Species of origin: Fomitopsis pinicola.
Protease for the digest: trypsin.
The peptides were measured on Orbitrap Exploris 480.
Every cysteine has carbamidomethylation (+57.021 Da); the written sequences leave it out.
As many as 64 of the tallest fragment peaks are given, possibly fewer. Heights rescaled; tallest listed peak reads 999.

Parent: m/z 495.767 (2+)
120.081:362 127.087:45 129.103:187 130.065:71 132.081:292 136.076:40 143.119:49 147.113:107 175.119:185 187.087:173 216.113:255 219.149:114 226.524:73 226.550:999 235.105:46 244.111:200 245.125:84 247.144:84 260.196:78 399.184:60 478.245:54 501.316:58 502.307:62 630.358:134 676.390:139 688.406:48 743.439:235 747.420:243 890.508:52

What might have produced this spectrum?
GWADTSLLK (prob. 0.99)

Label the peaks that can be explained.
129.103 = y(1)-H2O+, 147.113 = y(1)+, 216.113 = a(2)+, 244.111 = b(2)+, 260.196 = y(2)+, 676.390 = y(6)+, 747.420 = y(7)+

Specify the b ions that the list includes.
b2.

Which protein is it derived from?
FAD-binding domain-containing protein (FOMPIDRAFT_1159493, S8ED85, Fomitopsis schrenkii), residues 355 to 363.